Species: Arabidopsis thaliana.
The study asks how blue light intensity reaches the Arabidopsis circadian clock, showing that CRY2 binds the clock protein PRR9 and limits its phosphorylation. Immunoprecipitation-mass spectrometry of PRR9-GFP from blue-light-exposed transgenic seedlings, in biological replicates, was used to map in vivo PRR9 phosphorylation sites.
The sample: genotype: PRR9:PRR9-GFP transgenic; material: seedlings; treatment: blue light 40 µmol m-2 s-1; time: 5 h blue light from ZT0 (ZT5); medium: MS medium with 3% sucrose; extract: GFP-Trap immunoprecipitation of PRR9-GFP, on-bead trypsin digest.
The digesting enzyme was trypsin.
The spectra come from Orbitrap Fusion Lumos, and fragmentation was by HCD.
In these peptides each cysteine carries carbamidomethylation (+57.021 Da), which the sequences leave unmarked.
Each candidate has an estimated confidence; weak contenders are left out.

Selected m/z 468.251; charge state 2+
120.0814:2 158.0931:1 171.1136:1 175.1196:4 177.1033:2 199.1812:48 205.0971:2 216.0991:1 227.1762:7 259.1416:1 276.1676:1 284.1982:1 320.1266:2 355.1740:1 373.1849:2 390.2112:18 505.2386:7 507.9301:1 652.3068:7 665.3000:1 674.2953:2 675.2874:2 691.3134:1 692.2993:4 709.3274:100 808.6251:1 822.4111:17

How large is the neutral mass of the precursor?
934.487 Da = 2 × (m/z − 1.00728).

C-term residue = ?
Residue: arginine (R).

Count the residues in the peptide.
Residues: 8.

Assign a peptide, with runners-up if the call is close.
{"IIGFDNTR": "very high"}

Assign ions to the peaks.
Imm-F: 120.0814
y1-NH3: 158.0931
internal-IG: 171.1136
y1: 175.1196
internal-GF-CO: 177.1033
a2: 199.1812
internal-GF: 205.0971
internal-NT: 216.0991
b2: 227.1762
y2-NH3: 259.1416
y2: 276.1676
b3: 284.1982
internal-GFD: 320.1266
y3-NH3: 373.1849
y3: 390.2112
y4: 505.2386
y5: 652.3068
y6-H2O: 691.3134
y6-NH3: 692.2993
y6: 709.3274
y7: 822.4111

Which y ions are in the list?
y1, y2, y3, y4, y5, y6 and y7.

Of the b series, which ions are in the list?
b2 and b3.